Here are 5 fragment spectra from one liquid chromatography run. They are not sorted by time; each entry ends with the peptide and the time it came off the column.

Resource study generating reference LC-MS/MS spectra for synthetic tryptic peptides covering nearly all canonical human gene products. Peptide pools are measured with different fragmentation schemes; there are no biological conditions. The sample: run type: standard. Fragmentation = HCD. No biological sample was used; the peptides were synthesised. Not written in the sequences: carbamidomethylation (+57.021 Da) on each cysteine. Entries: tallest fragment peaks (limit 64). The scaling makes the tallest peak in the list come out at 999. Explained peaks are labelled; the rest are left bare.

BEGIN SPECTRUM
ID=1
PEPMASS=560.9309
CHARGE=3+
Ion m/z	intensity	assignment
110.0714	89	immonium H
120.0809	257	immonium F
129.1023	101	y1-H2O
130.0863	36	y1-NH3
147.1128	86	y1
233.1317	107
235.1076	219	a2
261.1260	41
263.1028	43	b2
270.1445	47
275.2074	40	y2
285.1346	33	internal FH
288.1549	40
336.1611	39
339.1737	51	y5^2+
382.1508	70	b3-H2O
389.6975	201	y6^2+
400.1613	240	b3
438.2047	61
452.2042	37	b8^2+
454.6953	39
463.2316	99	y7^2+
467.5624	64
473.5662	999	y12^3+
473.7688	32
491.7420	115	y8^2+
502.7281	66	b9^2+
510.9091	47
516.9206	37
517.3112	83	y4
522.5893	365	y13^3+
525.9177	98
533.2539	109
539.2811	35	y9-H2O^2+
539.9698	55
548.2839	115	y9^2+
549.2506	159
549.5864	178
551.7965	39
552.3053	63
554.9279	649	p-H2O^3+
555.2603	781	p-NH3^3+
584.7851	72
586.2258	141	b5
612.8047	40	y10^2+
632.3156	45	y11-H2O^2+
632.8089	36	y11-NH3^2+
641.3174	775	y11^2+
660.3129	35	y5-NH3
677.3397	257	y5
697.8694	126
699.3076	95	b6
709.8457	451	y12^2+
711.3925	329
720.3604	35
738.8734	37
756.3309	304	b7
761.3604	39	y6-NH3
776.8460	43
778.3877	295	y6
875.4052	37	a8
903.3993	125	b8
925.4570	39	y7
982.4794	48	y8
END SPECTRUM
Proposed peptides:
1. DFHGEIGFTCNQKK - 99%
RT: 26.6 min

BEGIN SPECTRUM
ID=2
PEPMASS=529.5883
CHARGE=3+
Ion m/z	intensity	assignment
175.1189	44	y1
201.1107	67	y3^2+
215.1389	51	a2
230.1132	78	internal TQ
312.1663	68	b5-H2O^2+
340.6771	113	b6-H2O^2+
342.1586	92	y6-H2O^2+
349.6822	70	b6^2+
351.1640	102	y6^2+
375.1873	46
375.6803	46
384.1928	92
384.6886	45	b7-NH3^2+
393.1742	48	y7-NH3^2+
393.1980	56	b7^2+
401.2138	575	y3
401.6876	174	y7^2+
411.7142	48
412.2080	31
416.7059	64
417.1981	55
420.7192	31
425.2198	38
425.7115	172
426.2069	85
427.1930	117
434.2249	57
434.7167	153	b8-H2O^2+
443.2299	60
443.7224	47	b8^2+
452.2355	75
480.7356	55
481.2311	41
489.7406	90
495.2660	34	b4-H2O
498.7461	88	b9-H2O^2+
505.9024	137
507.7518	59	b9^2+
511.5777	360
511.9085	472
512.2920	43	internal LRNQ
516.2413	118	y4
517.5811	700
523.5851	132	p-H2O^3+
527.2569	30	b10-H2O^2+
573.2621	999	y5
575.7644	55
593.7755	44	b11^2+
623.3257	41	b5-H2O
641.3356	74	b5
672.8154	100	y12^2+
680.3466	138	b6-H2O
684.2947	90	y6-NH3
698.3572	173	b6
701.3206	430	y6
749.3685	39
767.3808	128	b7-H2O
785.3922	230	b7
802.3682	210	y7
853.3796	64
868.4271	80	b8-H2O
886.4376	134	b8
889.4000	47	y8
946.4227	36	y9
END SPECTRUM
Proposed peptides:
1. ELRNQGSTQGDPER - 99%
RT: 11.7 min

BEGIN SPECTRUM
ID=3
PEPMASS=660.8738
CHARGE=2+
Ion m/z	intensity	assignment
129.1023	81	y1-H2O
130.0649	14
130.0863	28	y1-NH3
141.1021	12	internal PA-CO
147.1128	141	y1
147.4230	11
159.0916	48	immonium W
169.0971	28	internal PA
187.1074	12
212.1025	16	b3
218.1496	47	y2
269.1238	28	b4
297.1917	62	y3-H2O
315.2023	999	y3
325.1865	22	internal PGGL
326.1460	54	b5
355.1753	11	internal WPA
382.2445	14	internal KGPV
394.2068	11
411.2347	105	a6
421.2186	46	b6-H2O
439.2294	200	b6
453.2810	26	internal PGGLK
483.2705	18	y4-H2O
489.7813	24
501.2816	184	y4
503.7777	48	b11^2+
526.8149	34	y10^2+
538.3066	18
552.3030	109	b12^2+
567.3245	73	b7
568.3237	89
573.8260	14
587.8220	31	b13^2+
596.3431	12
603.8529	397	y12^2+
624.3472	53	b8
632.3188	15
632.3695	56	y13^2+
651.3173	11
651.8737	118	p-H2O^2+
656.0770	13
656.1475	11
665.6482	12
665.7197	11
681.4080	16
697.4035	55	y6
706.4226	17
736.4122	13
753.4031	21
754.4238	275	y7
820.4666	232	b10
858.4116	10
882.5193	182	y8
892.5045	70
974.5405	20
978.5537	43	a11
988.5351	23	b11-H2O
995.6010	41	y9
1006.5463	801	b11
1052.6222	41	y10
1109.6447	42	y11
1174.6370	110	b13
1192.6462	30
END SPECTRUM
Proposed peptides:
1. GGPGGLKGPVWPAK - 99%
RT: 31.1 min

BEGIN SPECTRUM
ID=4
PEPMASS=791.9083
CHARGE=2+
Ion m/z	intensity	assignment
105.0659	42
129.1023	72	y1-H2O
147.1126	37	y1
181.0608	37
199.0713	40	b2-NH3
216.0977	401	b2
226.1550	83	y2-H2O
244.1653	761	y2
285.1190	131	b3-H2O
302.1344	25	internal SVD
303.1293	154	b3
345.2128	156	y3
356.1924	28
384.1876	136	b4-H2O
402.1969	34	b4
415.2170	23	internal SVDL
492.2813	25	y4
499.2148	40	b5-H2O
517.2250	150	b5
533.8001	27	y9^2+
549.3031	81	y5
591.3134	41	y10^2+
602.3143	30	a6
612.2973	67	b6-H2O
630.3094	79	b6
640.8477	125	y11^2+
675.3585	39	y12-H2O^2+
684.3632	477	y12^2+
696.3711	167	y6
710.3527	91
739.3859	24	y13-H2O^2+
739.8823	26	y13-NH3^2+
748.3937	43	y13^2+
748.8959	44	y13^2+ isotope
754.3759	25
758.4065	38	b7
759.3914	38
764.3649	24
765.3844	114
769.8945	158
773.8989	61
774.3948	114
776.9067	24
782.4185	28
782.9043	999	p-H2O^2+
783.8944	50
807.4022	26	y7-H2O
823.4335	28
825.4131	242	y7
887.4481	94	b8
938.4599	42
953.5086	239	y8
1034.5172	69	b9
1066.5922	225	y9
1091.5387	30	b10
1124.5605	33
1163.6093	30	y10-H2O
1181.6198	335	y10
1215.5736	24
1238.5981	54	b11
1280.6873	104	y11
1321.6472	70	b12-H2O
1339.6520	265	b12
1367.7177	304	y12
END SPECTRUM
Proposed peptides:
1. SQSVDLKEFGFTPK - 99%
RT: 38.5 min

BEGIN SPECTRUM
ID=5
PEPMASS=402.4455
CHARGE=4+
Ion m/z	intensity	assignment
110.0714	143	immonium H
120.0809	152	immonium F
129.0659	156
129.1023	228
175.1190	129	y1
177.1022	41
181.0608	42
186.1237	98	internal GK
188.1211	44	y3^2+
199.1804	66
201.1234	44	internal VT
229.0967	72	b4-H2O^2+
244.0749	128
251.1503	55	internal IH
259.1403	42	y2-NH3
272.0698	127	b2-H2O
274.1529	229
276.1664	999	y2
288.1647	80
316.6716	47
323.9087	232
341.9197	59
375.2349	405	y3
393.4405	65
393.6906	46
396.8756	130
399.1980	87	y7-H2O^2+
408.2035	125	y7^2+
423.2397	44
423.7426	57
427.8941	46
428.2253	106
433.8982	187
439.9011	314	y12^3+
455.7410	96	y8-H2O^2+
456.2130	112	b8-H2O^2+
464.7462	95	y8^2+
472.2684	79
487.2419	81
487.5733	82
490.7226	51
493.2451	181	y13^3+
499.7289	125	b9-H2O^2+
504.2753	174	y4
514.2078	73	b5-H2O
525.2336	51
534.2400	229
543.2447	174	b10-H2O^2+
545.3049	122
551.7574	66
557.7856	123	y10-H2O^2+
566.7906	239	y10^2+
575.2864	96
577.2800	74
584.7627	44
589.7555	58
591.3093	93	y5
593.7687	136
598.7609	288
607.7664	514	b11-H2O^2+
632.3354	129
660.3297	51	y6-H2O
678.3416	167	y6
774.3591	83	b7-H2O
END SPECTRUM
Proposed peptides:
1. ECGKGFIHSSEVTR - 99%
RT: 19.4 min